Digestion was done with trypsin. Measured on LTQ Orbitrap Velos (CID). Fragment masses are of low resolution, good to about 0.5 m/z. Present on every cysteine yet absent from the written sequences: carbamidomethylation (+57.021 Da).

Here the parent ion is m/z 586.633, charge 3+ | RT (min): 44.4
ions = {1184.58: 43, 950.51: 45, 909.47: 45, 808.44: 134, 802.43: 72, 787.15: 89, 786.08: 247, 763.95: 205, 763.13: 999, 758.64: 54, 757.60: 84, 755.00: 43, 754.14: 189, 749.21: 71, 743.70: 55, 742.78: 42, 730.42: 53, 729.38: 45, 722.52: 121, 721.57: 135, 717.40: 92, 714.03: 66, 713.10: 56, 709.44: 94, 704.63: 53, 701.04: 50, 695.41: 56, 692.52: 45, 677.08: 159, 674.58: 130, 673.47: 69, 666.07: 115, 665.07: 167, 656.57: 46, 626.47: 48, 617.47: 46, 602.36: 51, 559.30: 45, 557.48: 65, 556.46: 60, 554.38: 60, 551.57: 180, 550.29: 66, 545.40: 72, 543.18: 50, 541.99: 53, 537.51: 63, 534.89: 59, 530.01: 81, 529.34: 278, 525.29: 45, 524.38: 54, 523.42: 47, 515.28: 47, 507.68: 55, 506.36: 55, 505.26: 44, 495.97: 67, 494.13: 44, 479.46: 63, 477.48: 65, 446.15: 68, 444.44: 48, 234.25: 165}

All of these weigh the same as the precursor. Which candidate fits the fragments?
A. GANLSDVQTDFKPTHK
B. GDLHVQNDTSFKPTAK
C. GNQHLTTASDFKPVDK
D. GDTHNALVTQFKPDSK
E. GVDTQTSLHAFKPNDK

D, that is, GDTHNALVTQFKPDSK. Count of matched b and y ions: 3 for A, 2 for B, 4 for C, 14 for D and 6 for E.

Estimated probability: 99%
Identified fragments: y2 (234.25) | y14+++ (529.34) | y5-H2O (556.46) | y11++ (617.47) | y12++ (674.58) | b7 (709.44) | y6 (721.57) | b14-H2O++ (754.14) | b14++ (763.13) | b8 (808.44) | b9 (909.47) | y8 (950.51) | b11 (1184.58)